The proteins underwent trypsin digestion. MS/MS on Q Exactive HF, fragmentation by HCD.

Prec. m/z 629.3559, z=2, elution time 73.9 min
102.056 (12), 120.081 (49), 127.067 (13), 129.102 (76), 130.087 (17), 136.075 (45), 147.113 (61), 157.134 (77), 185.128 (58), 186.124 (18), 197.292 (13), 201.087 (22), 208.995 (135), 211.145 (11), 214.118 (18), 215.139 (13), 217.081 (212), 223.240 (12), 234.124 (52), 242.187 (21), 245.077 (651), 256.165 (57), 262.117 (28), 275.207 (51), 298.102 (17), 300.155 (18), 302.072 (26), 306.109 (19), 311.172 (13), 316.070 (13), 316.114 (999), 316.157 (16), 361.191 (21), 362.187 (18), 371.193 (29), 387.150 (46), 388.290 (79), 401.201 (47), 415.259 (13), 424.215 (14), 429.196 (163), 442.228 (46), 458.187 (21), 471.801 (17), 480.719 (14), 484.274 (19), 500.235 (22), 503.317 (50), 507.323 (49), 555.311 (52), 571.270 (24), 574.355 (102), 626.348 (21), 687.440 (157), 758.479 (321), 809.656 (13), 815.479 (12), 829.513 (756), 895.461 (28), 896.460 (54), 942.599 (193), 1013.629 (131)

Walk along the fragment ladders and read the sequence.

A neutral mass of 1256.697 Da follows from the precursor at m/z 629.3559 with charge 2+.

The y series is read from the C-terminus and starts from water plus a proton (19.018):
y1 147.113: +128.095 = K
y2 275.207: +128.094 = K
y3 388.290: +113.083 = L/I
y4 503.317: +115.027 = D
y5 574.355: +71.038 = A
y6 687.440: +113.085 = L/I
y7 758.479: +71.039 = A
y8 829.513: +71.034 = A
y9 942.599: +113.086 = L/I
y10 1013.629: +71.030 = A
Step from the final y ion to the whole peptide (MH+): 244.08 = tentatively D + E, or M(+15.99) + P, order unknown

b ions, from the N-terminus, starting at a proton (1.007):
b2 245.077: +244.070 = tentatively D + E, or M(+15.99) + P, order unknown
b3 316.114: +71.037 = A
b4 429.196: +113.082 = L/I
b5 500.235: +71.039 = A
b6 571.270: +71.035 = A

Sequence with mass gaps: [gap 244.070]ALAALADLKK. I and L are not distinguished.

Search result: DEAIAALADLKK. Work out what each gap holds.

The gap of 244.070 is DE, calculated 244.070.
The whole peptide comes to 1256.698 Da, against 1256.697 measured.

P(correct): 0.99
Assignments: b3 at 316.114, y8 at 829.513, b2 at 245.077, y7 at 758.479, a2 at 217.081, y9 at 942.599, b4 at 429.196, y6 at 687.440, y10 at 1013.629, y5 at 574.355, y3 at 388.290, int(AI-28) at 157.134, y1-18 at 129.102, y1 at 147.113, int(AI) at 185.128, int(AIA) at 256.165, y2 at 275.207, y4 at 503.317, y10^2+ at 507.323, a4 at 401.201, int(ALAD) at 371.193, b6 at 571.270, int(EA) at 201.087, b5 at 500.235, int(LK) at 242.187, int(LAD) at 300.155, y9^2+ at 471.801, y1-17 at 130.087, b3-18 at 298.102, y8^2+ at 415.259, immonium E at 102.056